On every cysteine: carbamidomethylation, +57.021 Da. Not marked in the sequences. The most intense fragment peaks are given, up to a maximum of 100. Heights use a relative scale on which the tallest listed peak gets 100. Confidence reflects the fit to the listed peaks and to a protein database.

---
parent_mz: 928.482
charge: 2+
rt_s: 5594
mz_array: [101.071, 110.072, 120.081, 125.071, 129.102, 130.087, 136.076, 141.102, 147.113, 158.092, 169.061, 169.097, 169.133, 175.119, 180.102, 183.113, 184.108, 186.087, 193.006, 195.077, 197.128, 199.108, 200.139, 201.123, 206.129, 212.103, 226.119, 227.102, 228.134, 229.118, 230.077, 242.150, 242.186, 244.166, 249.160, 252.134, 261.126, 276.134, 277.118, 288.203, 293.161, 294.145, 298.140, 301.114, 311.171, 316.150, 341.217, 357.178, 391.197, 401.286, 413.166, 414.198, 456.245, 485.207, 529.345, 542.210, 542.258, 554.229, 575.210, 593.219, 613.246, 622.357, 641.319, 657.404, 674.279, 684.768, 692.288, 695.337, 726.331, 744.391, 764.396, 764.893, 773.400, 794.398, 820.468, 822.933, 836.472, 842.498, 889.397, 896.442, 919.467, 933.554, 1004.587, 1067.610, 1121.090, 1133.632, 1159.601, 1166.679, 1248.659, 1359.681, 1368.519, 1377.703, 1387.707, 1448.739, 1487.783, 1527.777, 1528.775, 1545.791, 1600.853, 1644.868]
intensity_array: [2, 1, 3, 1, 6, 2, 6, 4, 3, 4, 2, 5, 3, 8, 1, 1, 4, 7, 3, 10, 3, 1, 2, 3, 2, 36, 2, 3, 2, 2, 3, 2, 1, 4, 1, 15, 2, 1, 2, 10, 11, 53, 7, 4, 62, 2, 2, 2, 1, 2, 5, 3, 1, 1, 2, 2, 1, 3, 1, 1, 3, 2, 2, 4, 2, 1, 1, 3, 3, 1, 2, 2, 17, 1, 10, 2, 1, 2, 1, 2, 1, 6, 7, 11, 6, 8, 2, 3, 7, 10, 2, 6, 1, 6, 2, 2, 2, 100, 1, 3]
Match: NPVPAQ[Deamidated]DEALYQQLLR
Confidence: 0.99
PTMs: deamidation on Q6; Formula: C82H130N22O27; Monoisotopic mass: 1854.9476 Da; Share of listed intensity explained: 74%; Protein match: Chloride intracellular channel protein 3 (CLIC3, O95833); Protein positions: 118-133; Organism: Homo sapiens; Precursor neutral mass: 1854.949 Da
Peak assignments: immonium Q at 101.071; immonium Y at 136.076; internal PA-CO at 141.102; y1-NH3 at 158.092; internal PA at 169.097; internal PV-CO at 169.133; y1 at 175.119; a2 at 184.108; b2-NH3 at 195.077; internal PV at 197.128; b2 at 212.103; internal QL at 242.150; y2 at 288.203; b3-H2O at 293.161; b3-NH3 at 294.145; internal PAQ[Deamidated] at 298.140; b3 at 311.171; b4-NH3 at 391.197; y3 at 401.286; internal PAQ[Deamidated]D at 413.166; y4 at 529.345; internal PAQ[Deamidated]DE at 542.210; internal PAQ[Deamidated]DEA at 613.246; y5 at 657.404; y13-H2O²⁺ at 764.396; y13-NH3²⁺ at 764.893; y13²⁺ at 773.400; y6 at 820.468; y14²⁺ at 822.933; y7 at 933.554; y8 at 1004.587; y9 at 1133.632; y10 at 1248.659; y11-H2O at 1359.681; y11 at 1377.703; y12 at 1448.739; y13-H2O at 1527.777; y13-NH3 at 1528.775; y13 at 1545.791; y14 at 1644.868

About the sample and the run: Sampled organism(s): Homo sapiens. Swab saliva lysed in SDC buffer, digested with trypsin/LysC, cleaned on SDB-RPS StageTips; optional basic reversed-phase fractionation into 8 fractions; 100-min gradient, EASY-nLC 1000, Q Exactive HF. Digestion of the proteins employed trypsin. For these spectra the fragmentation method was HCD.